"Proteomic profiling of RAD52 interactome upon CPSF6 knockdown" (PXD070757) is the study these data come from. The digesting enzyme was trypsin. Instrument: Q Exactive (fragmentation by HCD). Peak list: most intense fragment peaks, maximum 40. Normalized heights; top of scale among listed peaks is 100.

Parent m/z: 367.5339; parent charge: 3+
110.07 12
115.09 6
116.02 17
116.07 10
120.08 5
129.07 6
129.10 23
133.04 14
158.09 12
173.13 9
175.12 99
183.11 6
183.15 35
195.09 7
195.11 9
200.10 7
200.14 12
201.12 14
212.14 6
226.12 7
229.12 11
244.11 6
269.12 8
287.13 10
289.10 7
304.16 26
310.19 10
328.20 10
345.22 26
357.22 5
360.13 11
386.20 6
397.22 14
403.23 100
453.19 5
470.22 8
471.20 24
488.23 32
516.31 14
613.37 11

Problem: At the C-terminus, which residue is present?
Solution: Arginine (R).

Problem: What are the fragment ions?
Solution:
175.12  y1
304.16  y2
403.23  y3
516.31  y4
613.37  y5
200.14  b2
328.20  b3
488.23  b4
158.09  y1-NH3
287.13  y2-NH3
386.20  y3-NH3
183.11  b2-NH3
310.19  b3-H2O
470.22  b4-H2O
471.20  b4-NH3
200.10  int(AQ)
201.12  int(VE-CO)
229.12  int(VE)
289.10  int(QC[+57.0215])
360.13  int(AQC[+57.0215])
133.04  C(cam) immonium

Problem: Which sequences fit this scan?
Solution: KAQC[+57.0215]PIVER - 99%